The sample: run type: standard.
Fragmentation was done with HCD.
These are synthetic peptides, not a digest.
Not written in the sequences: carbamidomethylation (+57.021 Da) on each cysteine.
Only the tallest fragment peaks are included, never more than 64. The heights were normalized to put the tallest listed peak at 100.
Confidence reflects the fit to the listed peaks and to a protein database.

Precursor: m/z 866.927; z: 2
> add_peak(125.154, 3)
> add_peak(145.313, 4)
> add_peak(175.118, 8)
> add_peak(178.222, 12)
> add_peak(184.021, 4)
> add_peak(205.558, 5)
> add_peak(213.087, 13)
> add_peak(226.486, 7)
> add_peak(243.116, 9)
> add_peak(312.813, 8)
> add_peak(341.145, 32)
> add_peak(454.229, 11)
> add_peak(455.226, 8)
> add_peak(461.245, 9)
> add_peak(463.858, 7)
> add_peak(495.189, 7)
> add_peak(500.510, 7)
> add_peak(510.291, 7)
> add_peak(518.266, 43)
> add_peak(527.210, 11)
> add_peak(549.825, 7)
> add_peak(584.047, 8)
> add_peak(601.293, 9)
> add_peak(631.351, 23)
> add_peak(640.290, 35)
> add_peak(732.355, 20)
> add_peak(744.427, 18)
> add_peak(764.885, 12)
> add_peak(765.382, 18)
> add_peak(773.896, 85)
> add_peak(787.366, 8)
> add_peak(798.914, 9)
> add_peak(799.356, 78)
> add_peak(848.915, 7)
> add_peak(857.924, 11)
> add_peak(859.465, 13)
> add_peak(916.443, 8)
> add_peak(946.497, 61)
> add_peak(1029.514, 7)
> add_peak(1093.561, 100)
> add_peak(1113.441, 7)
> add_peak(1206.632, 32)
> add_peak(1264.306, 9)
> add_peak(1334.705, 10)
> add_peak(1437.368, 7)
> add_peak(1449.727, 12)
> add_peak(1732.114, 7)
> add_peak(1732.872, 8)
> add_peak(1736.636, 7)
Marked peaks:
mz,ion
175.118,y1 +R
461.245,y4 +GTQ
518.266,y5 +G
631.351,y6 +L
744.427,y7 +L
859.465,y8 +D
946.497,y9 +S
1093.561,y10 +F
1206.632,y11 +L
1334.705,y12 +Q
1449.727,y13 +D
773.896,y14^2 +P
527.210,b5
640.290,b6 +L
787.366,b7 +F
764.885,y14-18^2
765.382,y14-17^2
857.924,precursor-18^2
213.087,DP internal
341.145,PDQ internal
454.229,PDQL internal
601.293,PDQLF internal
Suggested sequence: ADPDQLFSDLLGGTQR
Est. probability: 0.99
Formula: C74H117N21O27
Order taken from the database: A1-D2, G13-Q15